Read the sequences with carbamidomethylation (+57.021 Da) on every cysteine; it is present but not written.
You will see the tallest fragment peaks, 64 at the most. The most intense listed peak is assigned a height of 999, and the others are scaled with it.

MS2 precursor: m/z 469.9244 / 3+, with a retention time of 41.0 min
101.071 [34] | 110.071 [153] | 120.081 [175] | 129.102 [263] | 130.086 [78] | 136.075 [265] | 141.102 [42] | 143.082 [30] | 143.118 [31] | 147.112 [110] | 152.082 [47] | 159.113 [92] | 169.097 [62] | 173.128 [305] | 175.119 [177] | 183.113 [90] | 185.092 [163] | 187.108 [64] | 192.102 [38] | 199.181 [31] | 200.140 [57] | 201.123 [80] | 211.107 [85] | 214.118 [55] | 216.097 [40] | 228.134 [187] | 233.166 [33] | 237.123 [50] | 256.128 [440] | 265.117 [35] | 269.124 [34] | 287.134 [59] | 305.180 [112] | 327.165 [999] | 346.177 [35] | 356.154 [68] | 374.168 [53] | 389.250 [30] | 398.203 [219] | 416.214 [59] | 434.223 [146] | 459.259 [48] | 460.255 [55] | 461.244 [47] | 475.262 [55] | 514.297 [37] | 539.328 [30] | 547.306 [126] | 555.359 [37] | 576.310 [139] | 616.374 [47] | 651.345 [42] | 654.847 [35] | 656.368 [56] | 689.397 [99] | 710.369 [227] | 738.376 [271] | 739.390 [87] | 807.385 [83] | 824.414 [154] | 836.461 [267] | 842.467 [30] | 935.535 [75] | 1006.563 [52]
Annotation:
imm F 120.081
a2 159.113
b2-H2O 169.097
y1 175.119
b2 187.108
y8-H2O 2+ 459.259
y4 475.262
y5 576.310
y13 2+ 654.847
y6 689.397
y7 836.461
y8 935.535
y9 1006.563
Peptide: VSGGTAVFITGKDR (near certain)
Mods: none
Molecular formula: C61H102N18O20
Cleavages seen: 9 of 13
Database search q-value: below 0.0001
Organism: Mus musculus
Residues whose order the peaks leave open: G3-T5, G11-D13
Probably co-isolated: LNYIEGTK (2+), giving y1 147.112, b2 228.134, y3 305.180, y4 434.223, y5 547.306, y6 710.369, y7 824.414

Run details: The sample was sourced from Mus musculus. Recorded for this sample: strain: C57BL/6; material: jejunum enterocytes. Protein cleavage by trypsin. Frag. method: HCD.